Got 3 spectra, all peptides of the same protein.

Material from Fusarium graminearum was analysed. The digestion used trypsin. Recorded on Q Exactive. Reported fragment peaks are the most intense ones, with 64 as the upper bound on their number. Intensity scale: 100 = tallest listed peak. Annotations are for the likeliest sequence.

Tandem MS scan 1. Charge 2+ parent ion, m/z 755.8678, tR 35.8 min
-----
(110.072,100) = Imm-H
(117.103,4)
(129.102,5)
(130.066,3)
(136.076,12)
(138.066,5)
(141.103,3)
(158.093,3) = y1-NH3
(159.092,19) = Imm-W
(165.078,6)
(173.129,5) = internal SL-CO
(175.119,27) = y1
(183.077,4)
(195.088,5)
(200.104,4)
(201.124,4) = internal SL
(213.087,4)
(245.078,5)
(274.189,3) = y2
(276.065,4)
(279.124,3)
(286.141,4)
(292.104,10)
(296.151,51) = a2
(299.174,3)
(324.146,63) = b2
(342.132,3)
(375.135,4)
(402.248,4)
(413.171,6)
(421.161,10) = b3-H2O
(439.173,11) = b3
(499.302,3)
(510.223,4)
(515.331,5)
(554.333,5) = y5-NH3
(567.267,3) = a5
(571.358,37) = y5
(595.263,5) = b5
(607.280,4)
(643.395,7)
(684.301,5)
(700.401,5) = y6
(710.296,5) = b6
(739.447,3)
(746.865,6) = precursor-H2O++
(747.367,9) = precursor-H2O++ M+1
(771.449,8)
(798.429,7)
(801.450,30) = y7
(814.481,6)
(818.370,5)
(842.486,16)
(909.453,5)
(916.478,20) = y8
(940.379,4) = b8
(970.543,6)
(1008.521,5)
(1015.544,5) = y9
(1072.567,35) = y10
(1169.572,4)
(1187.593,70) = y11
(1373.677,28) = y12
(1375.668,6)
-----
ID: HWDGVDTEPSLVR (0.99)

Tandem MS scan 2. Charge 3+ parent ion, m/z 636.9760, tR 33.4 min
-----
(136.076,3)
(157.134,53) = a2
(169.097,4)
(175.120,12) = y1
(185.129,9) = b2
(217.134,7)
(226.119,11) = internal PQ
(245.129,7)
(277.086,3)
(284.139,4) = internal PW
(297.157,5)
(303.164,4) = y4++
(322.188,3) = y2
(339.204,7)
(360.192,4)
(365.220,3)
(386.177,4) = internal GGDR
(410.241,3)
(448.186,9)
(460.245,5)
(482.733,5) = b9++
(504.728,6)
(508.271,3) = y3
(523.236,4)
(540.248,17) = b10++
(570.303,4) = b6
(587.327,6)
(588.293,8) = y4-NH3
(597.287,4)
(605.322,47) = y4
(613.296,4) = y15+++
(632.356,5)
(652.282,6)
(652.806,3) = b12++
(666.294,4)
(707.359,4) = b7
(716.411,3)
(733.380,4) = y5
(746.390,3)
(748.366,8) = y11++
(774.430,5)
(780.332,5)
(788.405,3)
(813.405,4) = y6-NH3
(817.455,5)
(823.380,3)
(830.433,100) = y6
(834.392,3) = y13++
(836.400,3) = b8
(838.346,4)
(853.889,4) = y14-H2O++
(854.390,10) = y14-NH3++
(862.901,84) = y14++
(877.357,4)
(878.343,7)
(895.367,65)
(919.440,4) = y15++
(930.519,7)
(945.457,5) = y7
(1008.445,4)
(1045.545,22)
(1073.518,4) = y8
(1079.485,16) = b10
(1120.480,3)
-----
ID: AIGGDRHEQDPQPWFR (0.99)

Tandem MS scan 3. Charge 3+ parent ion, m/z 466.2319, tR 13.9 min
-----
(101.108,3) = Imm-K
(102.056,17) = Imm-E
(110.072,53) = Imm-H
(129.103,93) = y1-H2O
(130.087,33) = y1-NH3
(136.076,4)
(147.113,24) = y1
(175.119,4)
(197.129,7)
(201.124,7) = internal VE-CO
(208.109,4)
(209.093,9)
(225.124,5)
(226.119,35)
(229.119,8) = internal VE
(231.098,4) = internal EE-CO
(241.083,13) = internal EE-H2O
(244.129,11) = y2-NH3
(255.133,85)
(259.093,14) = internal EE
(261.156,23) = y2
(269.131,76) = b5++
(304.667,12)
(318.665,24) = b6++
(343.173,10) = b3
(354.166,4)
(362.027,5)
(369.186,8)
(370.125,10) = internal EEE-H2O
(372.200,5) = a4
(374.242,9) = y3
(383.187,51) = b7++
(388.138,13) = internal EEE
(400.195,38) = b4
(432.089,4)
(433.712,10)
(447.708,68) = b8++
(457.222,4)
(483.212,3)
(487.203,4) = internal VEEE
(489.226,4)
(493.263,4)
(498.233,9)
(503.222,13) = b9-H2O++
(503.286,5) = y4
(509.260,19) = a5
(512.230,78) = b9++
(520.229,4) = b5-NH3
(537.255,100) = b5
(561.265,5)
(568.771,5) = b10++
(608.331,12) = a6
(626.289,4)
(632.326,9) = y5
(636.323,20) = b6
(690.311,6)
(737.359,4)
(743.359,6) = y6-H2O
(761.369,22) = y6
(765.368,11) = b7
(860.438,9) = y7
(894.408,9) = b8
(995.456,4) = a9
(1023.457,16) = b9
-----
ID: RGEGHVEEELNK (0.99)

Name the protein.
Holocytochrome c-type synthase (FUG_LOCUS768, A0A2H3FLP2, Gibberella zeae).

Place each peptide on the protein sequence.
RGEGHVEEELNK (180-191), HWDGVDTEPSLVR (192-204), AIGGDRHEQDPQPWFR (301-316).

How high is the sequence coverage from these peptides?
41 of 319 residues; coverage 13%.